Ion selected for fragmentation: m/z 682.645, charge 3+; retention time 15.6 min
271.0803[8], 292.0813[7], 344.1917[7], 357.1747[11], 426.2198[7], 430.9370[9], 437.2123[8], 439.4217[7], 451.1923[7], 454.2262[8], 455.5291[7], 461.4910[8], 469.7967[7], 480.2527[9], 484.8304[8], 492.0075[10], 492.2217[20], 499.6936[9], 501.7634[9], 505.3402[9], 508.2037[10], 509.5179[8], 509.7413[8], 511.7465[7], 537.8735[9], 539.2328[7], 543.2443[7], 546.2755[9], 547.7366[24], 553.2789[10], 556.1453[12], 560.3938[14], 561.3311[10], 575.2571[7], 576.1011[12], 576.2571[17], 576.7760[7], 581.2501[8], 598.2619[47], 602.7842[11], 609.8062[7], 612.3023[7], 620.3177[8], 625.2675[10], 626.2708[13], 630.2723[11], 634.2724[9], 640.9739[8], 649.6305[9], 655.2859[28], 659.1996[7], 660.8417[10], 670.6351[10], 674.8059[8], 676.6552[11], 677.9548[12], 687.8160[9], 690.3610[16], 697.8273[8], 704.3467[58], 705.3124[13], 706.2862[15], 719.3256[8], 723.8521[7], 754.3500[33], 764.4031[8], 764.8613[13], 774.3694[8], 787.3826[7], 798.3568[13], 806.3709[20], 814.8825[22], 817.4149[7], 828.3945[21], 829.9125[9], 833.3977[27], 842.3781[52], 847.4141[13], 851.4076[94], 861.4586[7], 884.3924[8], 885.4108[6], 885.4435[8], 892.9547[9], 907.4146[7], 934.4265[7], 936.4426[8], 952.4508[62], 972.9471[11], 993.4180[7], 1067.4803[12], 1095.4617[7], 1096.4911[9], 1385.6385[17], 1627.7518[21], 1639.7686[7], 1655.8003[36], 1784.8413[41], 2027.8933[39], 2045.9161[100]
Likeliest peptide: TC[Carbamidomethyl]EPRPTHDTPVYGQC[Carbamidomethyl]K
How sure: firm
Modified residues: carbamidomethylation on C2 and carbamidomethylation on C16
Theoretical neutral mass: 2044.9095 Da
Matched intensity: 50%
Measured neutral mass: 2044.913 Da
Order not shown by the fragments: P4-T7, Q15-K17
Peak assignments:
ion	m/z
y4	492.2217
y5	655.2859
y6	754.3500
y7	851.4076
y8	952.4508
y9	1067.4803
y10²⁺	602.7842
y14	1655.8003
y14²⁺	828.3945
y15	1784.8413
y16²⁺	972.9471
b7	842.3781
b9²⁺	547.7366
b10²⁺	598.2619
b14²⁺	806.3709
y8-H2O	934.4265
y12-NH3	1385.6385
y15-NH3²⁺	884.3924
b5-H2O	626.2708
b9-NH3²⁺	539.2328
b12-NH3²⁺	687.8160
precursor	2045.9161
internal PTHD	451.1923
internal EPRP	480.2527
internal PRPTHD	704.3467

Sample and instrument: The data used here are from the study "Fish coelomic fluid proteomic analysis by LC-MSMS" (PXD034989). Protein cleavage by trypsin. Recorded on timsTOF Pro.